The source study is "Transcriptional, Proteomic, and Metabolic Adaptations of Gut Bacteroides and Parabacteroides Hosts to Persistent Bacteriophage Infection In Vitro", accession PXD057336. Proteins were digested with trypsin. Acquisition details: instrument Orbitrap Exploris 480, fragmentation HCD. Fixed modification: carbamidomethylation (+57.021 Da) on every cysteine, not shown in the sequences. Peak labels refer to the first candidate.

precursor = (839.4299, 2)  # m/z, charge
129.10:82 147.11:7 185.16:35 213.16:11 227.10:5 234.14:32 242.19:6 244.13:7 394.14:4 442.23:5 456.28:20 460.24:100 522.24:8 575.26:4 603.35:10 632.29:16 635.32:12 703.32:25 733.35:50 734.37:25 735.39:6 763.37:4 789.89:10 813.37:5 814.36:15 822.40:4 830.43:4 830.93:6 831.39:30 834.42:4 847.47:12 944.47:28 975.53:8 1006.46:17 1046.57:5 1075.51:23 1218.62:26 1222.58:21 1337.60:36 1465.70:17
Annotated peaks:
y1 147.11
y2 234.14
y4 460.24
y6 632.29
y7 703.32
y8 831.39
y9 944.47
y10 1075.51
y11 1222.58
y12 1337.60
y13 1465.70
y13(2+) 733.35
y14(2+) 789.89
b2 213.16
b4 456.28
b5 603.35
b7 847.47
b8 975.53
b9 1046.57
b11 1218.62
y1-H2O 129.10
y4-H2O 442.23
y8-H2O 813.37
y8-NH3 814.36
a2 185.16
prec-H2O(2+) 830.43
internal PE 227.10
internal IK 242.19
internal KD 244.13
internal DFM 394.14
internal KDFM 522.24
prec-H2O(2+) M+1 830.93
Best candidate: VIKDFMIQAGDPESK (99%)
Mods: none | Calculated monoisotopic mass: 1676.8444 Da | Bond coverage: 12 of 14 | Neutral mass: 1676.845 Da | Residues the ladder does not order: G10-D11, P12-E13